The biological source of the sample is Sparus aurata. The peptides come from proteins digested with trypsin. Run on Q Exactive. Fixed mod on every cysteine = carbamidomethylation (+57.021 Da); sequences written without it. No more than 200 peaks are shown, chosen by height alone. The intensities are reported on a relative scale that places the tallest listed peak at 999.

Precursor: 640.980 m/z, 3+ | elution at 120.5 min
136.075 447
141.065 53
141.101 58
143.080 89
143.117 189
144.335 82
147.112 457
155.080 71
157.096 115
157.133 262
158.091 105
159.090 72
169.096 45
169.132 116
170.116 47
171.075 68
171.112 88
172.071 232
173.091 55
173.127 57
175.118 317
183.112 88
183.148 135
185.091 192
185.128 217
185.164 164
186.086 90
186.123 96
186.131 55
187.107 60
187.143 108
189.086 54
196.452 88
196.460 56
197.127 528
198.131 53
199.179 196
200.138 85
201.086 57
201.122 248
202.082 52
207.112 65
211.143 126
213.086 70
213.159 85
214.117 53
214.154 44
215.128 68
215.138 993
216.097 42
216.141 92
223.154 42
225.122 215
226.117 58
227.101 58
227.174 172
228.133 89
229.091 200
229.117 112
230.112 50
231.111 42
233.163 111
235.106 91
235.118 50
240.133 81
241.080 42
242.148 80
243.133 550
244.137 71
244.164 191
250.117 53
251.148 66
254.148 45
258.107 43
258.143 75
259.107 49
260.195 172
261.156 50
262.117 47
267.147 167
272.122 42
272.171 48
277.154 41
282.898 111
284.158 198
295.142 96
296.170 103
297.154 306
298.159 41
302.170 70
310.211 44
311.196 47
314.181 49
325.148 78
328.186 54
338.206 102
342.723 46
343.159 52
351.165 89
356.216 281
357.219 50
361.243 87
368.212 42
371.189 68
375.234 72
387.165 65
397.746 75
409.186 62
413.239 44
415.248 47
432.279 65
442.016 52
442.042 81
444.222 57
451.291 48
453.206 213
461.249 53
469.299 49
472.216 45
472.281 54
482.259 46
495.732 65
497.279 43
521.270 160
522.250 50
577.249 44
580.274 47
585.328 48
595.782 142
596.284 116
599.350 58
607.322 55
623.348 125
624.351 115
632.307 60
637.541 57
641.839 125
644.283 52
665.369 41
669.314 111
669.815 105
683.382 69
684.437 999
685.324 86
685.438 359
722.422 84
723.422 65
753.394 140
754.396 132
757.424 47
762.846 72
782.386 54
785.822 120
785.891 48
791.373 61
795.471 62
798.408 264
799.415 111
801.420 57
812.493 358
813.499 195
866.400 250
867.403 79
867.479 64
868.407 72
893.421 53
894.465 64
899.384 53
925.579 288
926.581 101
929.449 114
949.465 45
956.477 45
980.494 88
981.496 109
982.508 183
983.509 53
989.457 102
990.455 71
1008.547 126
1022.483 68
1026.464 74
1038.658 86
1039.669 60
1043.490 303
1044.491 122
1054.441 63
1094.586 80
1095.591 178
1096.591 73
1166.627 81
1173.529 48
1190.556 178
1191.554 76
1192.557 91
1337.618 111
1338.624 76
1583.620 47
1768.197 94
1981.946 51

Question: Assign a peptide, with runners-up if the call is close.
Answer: {"EIGNGIFFNMDNHATLK": "confident, 99%"}

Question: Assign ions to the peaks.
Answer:
  147.112 y1
  260.195 y2
  361.243 y3
  432.279 y4
  683.382 y6
  798.408 y7
  929.449 y8
  1043.490 y9
  522.250 y9 2+
  1190.556 y10
  595.782 y10 2+
  1337.618 y11
  669.314 y11 2+
  243.133 b2
  415.248 y4-NH3
  665.369 y6-H2O
  1026.464 y9-NH3
  1173.529 y10-NH3
  225.122 b2-H2O
  453.206 b5-H2O
  215.138 a2
  229.091 int GNG
  409.186 int FFN
  216.141 a2 13C
  244.137 b2 13C
  596.284 y10 2+ 13C
  669.815 y11 2+ 13C
  799.415 y7 13C
  1044.491 y9 13C
  1191.554 y10 13C
  1192.557 y10 13C2
  1338.624 y11 13C

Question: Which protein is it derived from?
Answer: Interferon-induced GTP-binding protein Mx (Mx3, C0L0J3), residues 522 to 538 (not unique: other genes encoding it, 1).

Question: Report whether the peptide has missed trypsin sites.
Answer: Zero.

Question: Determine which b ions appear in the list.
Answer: b2.